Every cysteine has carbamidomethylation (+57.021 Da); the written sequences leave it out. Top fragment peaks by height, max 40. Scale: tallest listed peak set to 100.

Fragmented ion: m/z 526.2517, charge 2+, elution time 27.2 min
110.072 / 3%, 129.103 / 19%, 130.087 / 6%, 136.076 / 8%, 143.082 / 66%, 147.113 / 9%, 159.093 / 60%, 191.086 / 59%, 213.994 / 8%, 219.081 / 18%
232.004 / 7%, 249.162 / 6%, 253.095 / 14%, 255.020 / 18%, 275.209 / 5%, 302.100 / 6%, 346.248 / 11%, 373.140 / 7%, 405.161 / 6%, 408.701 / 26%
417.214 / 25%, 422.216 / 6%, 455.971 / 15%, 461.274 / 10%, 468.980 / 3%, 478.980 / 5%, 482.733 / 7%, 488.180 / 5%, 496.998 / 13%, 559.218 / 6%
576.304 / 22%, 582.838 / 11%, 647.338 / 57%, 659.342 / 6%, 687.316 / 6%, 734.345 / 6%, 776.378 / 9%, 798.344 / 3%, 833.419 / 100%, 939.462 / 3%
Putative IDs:
1. SMWADDAKK | 0.99
Modifications: none
Protein match: DNA polymerase eta (POLH, Q9Y253)
Position in protein: 62-70
Taxon: Homo sapiens
Residues the ladder does not order: none
Peaks accounted for: 129.103 = y1-H2O | 130.087 = y1-NH3 | 147.113 = y1 | 159.093 = imm. W | 191.086 = a2 | 219.081 = b2 | 275.209 = y2 | 302.100 = int. ADD | 346.248 = y3 | 373.140 = int. ADDA | 405.161 = b3 | 408.701 = y7-NH3(2+) | 417.214 = y7(2+) | 461.274 = y4 | 482.733 = y8(2+) | 488.180 = int. WADD | 576.304 = y5 | 647.338 = y6 | 833.419 = y7

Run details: Species sampled: Homo sapiens. For digestion, trypsin was used. MS2 fragmentation method: HCD.